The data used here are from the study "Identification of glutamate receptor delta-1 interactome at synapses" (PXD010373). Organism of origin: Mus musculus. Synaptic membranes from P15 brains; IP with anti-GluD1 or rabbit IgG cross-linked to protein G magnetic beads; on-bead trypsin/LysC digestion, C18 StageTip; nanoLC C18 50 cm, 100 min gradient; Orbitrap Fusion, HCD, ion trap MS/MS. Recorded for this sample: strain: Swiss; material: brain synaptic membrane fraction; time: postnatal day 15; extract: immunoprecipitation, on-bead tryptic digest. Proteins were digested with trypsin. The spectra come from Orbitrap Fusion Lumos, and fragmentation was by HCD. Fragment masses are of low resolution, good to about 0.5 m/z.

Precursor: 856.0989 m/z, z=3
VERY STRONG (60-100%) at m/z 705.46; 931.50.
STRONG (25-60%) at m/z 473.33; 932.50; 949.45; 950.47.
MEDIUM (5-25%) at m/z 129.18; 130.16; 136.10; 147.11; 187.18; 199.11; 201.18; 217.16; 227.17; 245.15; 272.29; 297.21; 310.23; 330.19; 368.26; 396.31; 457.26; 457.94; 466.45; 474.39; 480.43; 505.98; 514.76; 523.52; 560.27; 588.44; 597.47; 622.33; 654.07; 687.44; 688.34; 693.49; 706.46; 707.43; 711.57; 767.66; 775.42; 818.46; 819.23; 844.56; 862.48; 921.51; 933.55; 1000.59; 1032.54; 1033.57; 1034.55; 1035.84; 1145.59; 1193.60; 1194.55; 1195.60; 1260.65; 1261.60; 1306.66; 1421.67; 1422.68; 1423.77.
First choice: RVSGGSGSSSSPFLDLTPEPGAAVYK
Match probability: 0.99
Modifications: none
Chemical formula: C112H176N30O39
Error: +1.5 ppm
Share of listed intensity explained: 62%
Protein match: PH and SEC7 domain-containing protein 1 (Psd, Q5DTT2)
Position in protein: 734-759
Measured neutral mass: 2565.275 Da
Order not fixed by the main ion series: R1-G5, S6-S8, P12-F13, P18-E19, P20-A22, A23-V24
Peak labels: y9 (931.50); y7 (705.46); b11 (949.45); y9 iso1 (932.50); b11 iso1 (950.47); y10 (1032.54); y7 iso1 (706.46); y9 2+ or b11-H2O 2+ (466.45); b15 (1421.67); b13 (1193.60); y10 iso1 (1033.57); b15 2+ (711.57); b13 2+ (597.47); b15 iso1 (1422.68); b10 (862.48); b13 iso1 (1194.55); b17 2+ (818.46); y2 (310.23); y12 (1260.65); b5 (457.26); b8 (688.34); y11 (1145.59); b9 (775.42); b14 (1306.66); y1 (147.11); b13-H2O 2+ (588.44); b14 2+ (654.07); y4 (480.43); immonium Y (136.10); y12 iso1 (1261.60)